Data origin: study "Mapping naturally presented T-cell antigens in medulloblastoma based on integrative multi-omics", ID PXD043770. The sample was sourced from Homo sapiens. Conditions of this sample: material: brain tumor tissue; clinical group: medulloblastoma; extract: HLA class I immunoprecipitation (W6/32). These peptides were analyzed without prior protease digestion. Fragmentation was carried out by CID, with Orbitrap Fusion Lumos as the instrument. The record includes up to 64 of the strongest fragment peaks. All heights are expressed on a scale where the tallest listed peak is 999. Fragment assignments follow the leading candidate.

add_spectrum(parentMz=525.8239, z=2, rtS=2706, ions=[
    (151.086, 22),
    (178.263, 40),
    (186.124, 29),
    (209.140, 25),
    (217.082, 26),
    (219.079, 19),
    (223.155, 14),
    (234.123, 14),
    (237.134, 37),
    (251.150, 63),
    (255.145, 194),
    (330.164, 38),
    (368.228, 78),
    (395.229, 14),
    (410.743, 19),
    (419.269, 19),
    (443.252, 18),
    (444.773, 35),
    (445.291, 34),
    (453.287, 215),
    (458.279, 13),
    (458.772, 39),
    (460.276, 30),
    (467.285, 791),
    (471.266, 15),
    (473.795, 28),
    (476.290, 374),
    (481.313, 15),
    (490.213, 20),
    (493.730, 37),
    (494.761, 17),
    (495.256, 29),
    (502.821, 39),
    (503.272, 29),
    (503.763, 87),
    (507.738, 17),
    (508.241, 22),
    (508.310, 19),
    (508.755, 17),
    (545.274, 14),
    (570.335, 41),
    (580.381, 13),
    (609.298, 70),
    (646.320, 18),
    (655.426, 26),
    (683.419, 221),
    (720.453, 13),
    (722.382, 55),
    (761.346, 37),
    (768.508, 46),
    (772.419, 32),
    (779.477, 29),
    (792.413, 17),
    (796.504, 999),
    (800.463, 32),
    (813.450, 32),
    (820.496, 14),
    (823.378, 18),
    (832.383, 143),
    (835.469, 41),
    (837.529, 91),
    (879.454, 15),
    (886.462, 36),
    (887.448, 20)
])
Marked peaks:
m/z 255.15: y2
m/z 368.23: y3
m/z 481.31: y4
m/z 580.38: y5
m/z 837.53: y7
m/z 419.27: y7++
m/z 471.27: b4
m/z 570.34: b5
m/z 683.42: b6
m/z 796.50: b7
m/z 467.29: b8++
m/z 237.13: y2-H2O
m/z 820.50: y7-NH3
m/z 779.48: b7-NH3
m/z 458.28: b8-H2O++
m/z 458.77: b8-NH3++
m/z 186.12: a2
m/z 655.43: a6
m/z 768.51: a7
m/z 223.16: int IH-CO
m/z 251.15: int IH
Best hit: NVTRVIIHV (99%)
Molecular formula: C47H83N15O12
Calculated monoisotopic mass: 1049.6346 Da
Mass error: -1.3 ppm
Explained intensity: 60%
Backbone bonds with an ion: 6 of 8
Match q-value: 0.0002
Source protein: Dedicator of cytokinesis protein 9 (DOCK9, Q9BZ29)
Residues: 890-898
Apparently also in the isolation window: SEIINSKNF (2+, m/z 526.27): b2 217.08, b3 330.16, b4 443.25, y4 495.26, y5 609.30, y6 722.38, b7 772.42, y7 835.47, b8 886.46